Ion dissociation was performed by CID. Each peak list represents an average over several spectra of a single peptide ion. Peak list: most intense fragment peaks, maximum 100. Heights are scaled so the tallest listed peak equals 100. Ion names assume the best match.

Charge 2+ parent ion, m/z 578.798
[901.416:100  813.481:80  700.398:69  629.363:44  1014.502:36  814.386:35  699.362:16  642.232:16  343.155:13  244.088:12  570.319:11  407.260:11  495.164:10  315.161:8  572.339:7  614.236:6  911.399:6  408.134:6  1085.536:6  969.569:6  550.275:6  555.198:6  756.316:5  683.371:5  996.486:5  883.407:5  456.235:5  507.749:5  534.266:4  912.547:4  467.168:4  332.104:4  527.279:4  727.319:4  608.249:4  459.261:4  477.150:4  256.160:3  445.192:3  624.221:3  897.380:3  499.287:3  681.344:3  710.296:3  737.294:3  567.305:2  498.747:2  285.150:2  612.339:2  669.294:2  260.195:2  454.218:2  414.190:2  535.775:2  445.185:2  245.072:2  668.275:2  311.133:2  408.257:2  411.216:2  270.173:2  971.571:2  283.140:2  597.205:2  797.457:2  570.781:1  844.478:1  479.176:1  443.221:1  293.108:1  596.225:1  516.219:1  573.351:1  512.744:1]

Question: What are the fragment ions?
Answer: y2 at 260.195, y3 at 407.260, y4 at 570.319, y5 at 699.362, y6 at 814.386, y7 at 901.416, y8 at 1014.502, y8^2+ at 507.749, y9 at 1085.536, b3 at 256.160, b8 at 897.380, y5-H2O at 681.344, y7-H2O at 883.407, y8-H2O at 996.486, y8-H2O^2+ at 498.747, y9-H2O^2+ at 534.266, int SDE at 332.104, int DEY at 408.134, int LSDE at 445.185, int SDEY at 495.164, int DEYF at 555.198, y3 isotope at 408.257

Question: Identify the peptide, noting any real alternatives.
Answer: {"AALSDEYFIK": "confident"}

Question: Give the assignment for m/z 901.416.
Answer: m/z 901.416 represents y7, namely the last 7 residues (SDEYFIK), charge 1+.

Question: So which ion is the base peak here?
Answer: m/z 901.416, ion y7, the last 7 residues (SDEYFIK), charge 1+.